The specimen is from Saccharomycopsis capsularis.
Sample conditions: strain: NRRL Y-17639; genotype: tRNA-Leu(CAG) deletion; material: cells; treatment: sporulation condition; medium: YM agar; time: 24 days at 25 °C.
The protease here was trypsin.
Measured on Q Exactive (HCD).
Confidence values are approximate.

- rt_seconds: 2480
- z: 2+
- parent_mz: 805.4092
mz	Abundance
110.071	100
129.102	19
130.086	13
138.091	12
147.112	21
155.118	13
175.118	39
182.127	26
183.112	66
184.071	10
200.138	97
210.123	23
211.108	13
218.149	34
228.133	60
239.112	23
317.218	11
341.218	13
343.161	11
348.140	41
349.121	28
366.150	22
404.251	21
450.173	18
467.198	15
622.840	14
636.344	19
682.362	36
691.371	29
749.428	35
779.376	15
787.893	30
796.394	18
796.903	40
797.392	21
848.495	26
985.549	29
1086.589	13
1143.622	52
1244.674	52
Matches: unknown
Neutral mass: 1608.804 Da